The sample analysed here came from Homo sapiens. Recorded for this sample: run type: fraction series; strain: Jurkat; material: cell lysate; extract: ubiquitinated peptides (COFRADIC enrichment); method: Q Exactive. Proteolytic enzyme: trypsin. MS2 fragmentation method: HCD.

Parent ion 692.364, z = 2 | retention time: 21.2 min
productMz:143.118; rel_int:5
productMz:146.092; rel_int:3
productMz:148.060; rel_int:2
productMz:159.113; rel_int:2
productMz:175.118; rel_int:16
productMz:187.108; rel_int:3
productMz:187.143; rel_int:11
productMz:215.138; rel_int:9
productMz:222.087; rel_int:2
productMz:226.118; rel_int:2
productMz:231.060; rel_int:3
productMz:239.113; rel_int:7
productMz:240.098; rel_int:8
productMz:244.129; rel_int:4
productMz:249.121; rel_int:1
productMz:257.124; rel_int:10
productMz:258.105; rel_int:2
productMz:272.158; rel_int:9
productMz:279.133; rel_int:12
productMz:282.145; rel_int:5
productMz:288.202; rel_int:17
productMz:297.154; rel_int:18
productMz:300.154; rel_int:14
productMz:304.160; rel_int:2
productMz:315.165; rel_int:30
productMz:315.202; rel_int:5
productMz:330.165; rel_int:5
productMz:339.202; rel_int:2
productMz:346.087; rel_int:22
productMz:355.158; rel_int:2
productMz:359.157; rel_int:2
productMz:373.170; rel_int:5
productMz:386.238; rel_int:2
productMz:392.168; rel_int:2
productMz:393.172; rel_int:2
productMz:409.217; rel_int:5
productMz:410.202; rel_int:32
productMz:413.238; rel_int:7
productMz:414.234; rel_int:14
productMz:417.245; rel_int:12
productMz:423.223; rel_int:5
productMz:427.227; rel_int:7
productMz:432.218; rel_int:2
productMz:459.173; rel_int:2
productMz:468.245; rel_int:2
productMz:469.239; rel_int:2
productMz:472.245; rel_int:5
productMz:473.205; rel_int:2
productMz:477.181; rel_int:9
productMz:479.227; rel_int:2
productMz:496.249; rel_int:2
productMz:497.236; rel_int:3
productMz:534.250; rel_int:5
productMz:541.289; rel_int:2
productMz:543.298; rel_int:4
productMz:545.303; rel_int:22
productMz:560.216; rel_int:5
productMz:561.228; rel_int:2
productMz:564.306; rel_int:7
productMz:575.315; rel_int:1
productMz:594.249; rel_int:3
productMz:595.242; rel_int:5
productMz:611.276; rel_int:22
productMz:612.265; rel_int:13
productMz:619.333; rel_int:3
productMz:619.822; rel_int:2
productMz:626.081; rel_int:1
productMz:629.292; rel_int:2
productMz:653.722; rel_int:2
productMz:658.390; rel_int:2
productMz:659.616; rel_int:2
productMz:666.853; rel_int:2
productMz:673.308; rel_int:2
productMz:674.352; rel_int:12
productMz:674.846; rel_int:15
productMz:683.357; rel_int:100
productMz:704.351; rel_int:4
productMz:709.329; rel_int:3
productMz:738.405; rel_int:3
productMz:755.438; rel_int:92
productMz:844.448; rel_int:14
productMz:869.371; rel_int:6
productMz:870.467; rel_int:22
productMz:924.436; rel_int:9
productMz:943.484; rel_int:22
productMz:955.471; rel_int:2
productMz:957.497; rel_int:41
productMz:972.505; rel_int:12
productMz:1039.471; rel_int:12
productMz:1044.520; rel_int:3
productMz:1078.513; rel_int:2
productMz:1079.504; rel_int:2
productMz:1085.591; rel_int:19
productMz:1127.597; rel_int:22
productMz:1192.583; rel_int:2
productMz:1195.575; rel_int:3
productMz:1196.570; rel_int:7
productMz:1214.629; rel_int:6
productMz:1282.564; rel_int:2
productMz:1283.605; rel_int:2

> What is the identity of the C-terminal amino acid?
R, arginine.

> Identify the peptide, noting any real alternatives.
QQK(ac)SDPIQEIR, probability 0.90 or (ac)-QQKSDPIQEIR, probability 0.10

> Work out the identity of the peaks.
{"imm K(ac)": 143.118, "y1": 175.118, "b2-H2O": 239.113, "b2-NH3": 240.098, "b2": 257.124, "internal-QE": 258.105, "y2": 288.202, "internal-PIQ": 339.202, "b6-NH3++": 355.158, "internal-K(ac)SD": 373.170, "b3-H2O": 409.217, "b3-NH3": 410.202, "y3": 417.245, "b3": 427.227, "internal-PIQE": 468.245, "b4-H2O": 496.249, "b4-NH3": 497.236, "y4": 545.303, "y9++": 564.306, "b5-H2O": 611.276, "b5-NH3": 612.265, "y10-H2O++": 619.333, "y10-NH3++": 619.822, "b5": 629.292, "y5": 658.390, "p-H2O++": 683.357, "y6-NH3": 738.405, "y6": 755.438, "y7": 870.467, "y8": 957.497, "b9-H2O": 1078.513, "b9-NH3": 1079.504, "y9": 1127.597, "b10-NH3": 1192.583}